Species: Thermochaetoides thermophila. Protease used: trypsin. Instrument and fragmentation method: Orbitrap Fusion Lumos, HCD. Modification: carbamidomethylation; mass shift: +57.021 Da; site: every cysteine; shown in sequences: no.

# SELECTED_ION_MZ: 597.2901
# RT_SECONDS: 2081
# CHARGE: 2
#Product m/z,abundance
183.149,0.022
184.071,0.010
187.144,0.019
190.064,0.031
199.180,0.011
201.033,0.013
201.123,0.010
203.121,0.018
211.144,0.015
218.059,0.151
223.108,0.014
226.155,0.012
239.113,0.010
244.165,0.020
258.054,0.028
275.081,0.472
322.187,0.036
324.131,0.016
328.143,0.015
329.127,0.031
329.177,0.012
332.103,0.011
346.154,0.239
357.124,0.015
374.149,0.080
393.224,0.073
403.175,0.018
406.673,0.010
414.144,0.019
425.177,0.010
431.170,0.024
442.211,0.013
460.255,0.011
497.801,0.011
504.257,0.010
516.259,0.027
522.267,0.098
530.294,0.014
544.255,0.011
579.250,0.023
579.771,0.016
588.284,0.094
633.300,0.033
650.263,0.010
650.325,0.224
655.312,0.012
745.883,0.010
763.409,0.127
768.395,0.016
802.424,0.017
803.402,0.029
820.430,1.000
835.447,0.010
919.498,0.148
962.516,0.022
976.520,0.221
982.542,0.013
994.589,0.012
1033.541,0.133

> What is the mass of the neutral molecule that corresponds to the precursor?
First m/z − 1.00728, then × 2: 1192.566 Da.

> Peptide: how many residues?
A total of 11 residues.

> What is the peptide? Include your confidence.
{"CGGVGLQEAFR": "99%"}

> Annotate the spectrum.
190.064 (a(2)), 218.059 (b(2)), 275.081 (b(3)), 322.187 (y(2)), 346.154 (a(4)), 374.149 (b(4)), 393.224 (y(3)), 403.175 (a(5)), 431.170 (b(5)), 460.255 (y(8)++), 504.257 (y(4)-H2O), 516.259 (a(6)), 522.267 (y(4)), 544.255 (b(6)), 588.284 (precursor-H2O++), 633.300 (y(5)-NH3), 650.325 (y(5)), 763.409 (y(6)), 802.424 (y(7)-H2O), 803.402 (y(7)-NH3), 820.430 (y(7)), 919.498 (y(8)), 976.520 (y(9)), 1033.541 (y(10))